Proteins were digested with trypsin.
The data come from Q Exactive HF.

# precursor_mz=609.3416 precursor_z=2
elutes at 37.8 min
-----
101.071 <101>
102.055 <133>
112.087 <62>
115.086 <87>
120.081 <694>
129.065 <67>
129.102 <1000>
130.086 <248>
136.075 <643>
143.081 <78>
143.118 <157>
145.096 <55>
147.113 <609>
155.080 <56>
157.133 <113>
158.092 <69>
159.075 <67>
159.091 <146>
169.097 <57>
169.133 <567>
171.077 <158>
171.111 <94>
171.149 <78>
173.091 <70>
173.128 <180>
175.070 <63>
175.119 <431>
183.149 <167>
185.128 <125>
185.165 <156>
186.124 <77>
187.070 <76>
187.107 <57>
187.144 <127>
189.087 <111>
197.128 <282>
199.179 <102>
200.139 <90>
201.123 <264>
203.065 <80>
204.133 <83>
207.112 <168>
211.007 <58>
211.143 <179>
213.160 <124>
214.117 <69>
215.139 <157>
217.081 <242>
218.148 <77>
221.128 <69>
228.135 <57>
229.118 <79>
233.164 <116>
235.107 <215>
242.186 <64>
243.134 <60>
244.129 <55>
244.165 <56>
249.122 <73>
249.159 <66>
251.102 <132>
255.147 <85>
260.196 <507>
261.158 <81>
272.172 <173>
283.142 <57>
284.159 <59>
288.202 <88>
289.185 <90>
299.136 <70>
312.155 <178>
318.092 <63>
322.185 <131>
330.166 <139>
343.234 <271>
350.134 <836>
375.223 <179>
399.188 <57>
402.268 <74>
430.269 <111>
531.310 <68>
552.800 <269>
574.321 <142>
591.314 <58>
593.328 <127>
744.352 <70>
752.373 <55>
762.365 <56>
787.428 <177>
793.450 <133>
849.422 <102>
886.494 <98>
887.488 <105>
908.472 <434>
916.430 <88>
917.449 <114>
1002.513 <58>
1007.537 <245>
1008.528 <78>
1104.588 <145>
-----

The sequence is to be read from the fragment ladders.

Precursor record: m/z 609.3416 | charge 2+ | neutral mass 1216.669 Da.

Series: y; read from: C-terminus; start: water plus a proton (19.018):
y1 147.113: +128.095 = K
y3 343.234: +196.121 = possibly P + V (order not shown)
y4 430.269: +87.035 = S
y5 593.328: +163.059 = Y
y7 793.450: +200.122 = possibly L/I + S, or T + V (order not shown)
y8 908.472: +115.022 = D
y9 1007.537: +99.065 = V
y10 1104.588: +97.051 = P
Whole peptide (MH+) minus the last y ion: 113.09 = L/I

These steps get as far as LPVD<gap 200.122>YS<gap 196.121>K, leaving the gaps open. Mass does not tell L from I, so L stands for either.

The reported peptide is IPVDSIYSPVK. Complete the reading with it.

SI accounts for the 200.122 gap (calc. 200.116).
PV accounts for the 196.121 gap (calc. 196.121).
Calculated mass 1216.670 Da; observed 1216.669 Da.

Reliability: confident, 99%
Peak identities: y1-H2O (129.102), y1-NH3 (130.086), imm Y (136.075), y1 (147.113), a2 (183.149), b2 (211.143), internal-SPV (284.159), internal-PVD (312.155), y3 (343.234), internal-PVDS (399.188), y4 (430.269), y10++ (552.800), y5 (593.328), y7 (793.450), y8 (908.472), y9 (1007.537), y10 (1104.588)